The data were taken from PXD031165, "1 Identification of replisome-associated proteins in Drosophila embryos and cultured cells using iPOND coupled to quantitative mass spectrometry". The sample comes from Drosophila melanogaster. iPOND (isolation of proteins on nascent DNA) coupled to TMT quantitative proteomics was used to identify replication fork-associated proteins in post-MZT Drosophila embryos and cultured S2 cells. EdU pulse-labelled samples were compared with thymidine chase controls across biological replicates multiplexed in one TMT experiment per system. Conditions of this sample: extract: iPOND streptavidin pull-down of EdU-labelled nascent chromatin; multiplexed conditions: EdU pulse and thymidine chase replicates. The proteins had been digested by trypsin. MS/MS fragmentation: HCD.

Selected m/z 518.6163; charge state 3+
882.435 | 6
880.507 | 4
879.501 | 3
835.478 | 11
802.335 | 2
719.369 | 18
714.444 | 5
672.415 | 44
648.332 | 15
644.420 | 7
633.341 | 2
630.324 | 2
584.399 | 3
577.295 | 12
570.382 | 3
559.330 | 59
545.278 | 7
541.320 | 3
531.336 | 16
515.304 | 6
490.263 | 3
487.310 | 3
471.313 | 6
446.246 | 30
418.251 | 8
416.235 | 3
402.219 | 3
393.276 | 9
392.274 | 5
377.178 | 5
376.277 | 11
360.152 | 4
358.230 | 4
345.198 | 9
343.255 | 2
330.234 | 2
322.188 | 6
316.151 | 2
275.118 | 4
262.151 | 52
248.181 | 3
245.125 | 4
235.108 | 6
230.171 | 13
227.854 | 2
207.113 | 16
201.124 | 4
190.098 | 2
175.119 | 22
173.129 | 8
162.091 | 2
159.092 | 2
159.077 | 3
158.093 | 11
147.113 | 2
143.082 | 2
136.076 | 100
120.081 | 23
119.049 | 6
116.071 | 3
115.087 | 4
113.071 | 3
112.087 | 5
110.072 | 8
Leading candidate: [TMT6plex]-DTLIYAASIDSR 99%
Mods: a TMT 6/10/11-plex tag on the N-terminus
Calculated monoisotopic mass: 1552.8300 Da
Error: -1.9 ppm
Explained intensity: 77%
Cleavages seen: 11 of 11
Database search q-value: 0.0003
Protein: Mitochondrial-processing peptidase subunit alpha (Mppa, Q7K3W2)
Position in protein: 174-185
Measured neutral mass: 1552.827 Da
Residues the ladder does not order: none
Marked peaks: y1 +R at 175.12, y2 +S at 262.15, y3 +D at 377.18, y4 +I at 490.26, y5 +S at 577.30, y6 +A at 648.33, y7 +A at 719.37, y8 +Y at 882.44, b1 +[TMT6plex]-D at 345.20, b2 +T at 446.25, b3 +L at 559.33, b4 +I at 672.42, b5 +Y at 835.48, y1-NH3 at 158.09, y2-NH3 at 245.13, y3-NH3 at 360.15, y6-H2O at 630.32, b3-H2O at 541.32, a2 at 418.25, a3 at 531.34, a4 at 644.42, internal-AA-CO at 115.09, internal-AA at 143.08, internal-AS at 159.08, internal-SI-CO at 173.13, internal-SI at 201.12, internal-YA-CO at 207.11, internal-YA at 235.11, internal-SID at 316.15, immonium R-NH3 at 112.09, immonium Y at 136.08, whole tag at 230.17